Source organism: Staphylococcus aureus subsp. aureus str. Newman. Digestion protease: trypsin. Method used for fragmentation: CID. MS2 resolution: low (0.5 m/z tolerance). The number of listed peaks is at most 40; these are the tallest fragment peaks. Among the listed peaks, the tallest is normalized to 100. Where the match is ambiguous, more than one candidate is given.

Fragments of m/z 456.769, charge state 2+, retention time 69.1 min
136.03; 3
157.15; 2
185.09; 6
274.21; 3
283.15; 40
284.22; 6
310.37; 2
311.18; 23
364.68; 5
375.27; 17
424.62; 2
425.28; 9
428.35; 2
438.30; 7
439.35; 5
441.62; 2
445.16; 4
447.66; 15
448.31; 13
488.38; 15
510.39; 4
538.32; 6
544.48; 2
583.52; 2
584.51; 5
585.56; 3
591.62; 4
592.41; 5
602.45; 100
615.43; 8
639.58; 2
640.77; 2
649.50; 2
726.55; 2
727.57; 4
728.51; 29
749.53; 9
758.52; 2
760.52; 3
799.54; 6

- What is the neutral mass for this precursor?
  It comes to 911.523 Da, via (m/z − 1.00728) × 2.

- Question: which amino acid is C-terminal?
  K, that is, lysine.

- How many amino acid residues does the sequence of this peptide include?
  Its length is 8 residues.

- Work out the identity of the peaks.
  284.22 is y2+ +EK[Label:13C(6)15N(2)], 544.48 is y4+ +M[Oxidation]I, 615.43 is y5+ +A, 728.51 is y6+ +L, 799.54 is y7+ +A, 185.09 is b2+ +IA, 758.52 is b7+, 157.15 is a2+, 488.38 is a5+, 447.66 is p-H2O++

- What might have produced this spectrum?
  IALAM[Oxidation]IEK[Label:13C(6)15N(2)]
Confidence: 99%

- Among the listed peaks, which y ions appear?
  y2, y4, y5, y6 and y7.

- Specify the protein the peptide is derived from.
  Cysteine synthase (cysK, P63870), residues 49 to 56.